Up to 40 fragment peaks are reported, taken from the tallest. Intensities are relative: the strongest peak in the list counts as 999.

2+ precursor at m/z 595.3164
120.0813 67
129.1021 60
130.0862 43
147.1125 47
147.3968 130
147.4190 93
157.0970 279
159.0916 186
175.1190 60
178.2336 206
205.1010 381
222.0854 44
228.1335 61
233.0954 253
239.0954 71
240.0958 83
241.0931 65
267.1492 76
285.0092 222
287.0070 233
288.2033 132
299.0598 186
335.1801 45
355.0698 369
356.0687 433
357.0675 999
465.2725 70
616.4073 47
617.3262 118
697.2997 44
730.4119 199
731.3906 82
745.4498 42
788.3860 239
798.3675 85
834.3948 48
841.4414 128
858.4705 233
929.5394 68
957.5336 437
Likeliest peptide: TMVQINQLDK
Assignment confidence: 0.99
Mods: none
Share of listed intensity explained: 28%
Bond coverage: 5 of 9
Protein: 2-oxoisovalerate dehydrogenase subunit alpha (LOC113500278, A0A7E5W834)
Location: 101-110
Taxon: Trichoplusia ni
Annotation:
| m/z | ion |
|---|---|
| 129.1021 | y1-H2O |
| 130.0862 | y1-NH3 |
| 147.1125 | y1 |
| 205.1010 | a2 |
| 233.0954 | b2 |
| 617.3262 | y5 |
| 730.4119 | y6 |
| 841.4414 | y7-NH3 |
| 858.4705 | y7 |
| 957.5336 | y8 |

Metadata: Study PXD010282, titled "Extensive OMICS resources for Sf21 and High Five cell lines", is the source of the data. Organisms in this study: Spodoptera frugiperda and Trichoplusia ni. The sample: strain: High Five; material: cells; extract: tryptic peptides, high pH reversed-phase prefractionated; method: MaxQuant Andromeda peak list, HCD FTMS. Digestion: trypsin. The software merged each recognised isotope cluster into one peak at charge 1.